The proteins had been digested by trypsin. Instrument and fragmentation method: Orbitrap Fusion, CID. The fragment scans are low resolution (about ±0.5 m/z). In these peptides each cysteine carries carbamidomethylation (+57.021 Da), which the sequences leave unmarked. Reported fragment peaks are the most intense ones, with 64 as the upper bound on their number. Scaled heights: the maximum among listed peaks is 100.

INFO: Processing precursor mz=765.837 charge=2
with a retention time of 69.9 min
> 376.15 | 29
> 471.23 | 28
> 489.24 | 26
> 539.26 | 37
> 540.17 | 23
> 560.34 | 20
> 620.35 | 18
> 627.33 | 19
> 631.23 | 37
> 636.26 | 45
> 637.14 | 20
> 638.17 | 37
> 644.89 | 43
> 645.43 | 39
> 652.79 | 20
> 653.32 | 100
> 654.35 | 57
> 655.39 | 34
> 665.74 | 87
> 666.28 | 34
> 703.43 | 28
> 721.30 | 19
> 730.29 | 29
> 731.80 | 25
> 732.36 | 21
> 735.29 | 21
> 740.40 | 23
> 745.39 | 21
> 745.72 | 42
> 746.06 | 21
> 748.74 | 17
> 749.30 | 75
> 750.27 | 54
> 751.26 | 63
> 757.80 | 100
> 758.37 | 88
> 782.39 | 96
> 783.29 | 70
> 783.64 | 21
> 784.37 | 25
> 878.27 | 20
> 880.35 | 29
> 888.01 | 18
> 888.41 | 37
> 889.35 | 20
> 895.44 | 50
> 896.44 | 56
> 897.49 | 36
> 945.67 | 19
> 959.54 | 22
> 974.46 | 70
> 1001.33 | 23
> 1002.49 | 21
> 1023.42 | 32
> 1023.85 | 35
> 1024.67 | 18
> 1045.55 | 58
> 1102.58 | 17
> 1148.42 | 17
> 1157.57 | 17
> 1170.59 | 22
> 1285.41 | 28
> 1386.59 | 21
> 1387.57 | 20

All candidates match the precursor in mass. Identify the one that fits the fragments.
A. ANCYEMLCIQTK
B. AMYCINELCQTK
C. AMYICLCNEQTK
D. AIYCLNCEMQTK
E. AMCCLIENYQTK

E
For the b and y ions, the match counts are 4 for A, 2 for B, 2 for C, 7 for D and 9 for E.

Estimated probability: 0.99
Annotation:
y3+: 376.15
y4+: 539.26
b5+: 636.26
b5+ iso1: 637.14
y5+: 653.32
y5+ iso1: 654.35
a6+ or y11-H2O++: 721.30
y11++: 730.29
b6+: 749.30
prec-NH3++: 757.80
y6+: 782.39
b7+: 878.27
y7+: 895.44